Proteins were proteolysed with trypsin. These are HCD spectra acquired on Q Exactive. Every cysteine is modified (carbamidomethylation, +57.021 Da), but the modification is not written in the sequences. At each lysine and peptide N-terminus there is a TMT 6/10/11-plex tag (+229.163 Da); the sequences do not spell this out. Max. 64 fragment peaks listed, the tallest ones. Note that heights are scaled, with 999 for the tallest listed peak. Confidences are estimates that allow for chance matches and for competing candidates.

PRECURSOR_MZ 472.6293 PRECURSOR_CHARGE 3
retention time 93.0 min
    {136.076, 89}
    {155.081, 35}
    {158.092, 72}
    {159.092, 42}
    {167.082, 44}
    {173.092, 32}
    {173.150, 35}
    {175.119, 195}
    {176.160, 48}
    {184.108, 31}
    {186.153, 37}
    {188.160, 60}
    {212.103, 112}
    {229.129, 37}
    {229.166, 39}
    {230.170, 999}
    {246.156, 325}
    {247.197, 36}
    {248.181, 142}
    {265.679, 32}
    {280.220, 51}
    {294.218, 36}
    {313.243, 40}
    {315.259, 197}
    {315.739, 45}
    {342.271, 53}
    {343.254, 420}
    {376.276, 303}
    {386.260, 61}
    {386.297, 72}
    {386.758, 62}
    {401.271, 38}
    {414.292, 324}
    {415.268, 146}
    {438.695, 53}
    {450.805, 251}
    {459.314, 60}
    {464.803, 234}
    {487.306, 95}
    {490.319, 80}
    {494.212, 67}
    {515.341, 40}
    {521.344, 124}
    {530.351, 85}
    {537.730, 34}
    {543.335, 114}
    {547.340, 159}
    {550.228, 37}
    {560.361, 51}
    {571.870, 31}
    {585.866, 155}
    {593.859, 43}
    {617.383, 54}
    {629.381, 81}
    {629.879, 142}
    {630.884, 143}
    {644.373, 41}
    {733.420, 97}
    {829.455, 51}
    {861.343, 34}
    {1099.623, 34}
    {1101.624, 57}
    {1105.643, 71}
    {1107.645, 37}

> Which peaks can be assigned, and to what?
175.119 y1 +R, 246.156 y2 +A, 644.373 y6, 829.455 y8 +AN, 294.218 b1^2 +K, 386.758 b3^2 +AN, 415.268 b4^2 +G, 464.803 b5^2 +V, 521.344 b6^2 +L, 585.866 b7^2 +E, 158.092 y1-17, 229.129 y2-17, 230.170 whole tag

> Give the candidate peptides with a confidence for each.
1. KANGVLEAR 0.99

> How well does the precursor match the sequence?
-0.1 ppm, based on a calculated m/z of 472.6293.

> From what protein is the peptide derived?
Choline transporter-like protein 2 (SLC44A2, Q8IWA5), residues 210 to 218.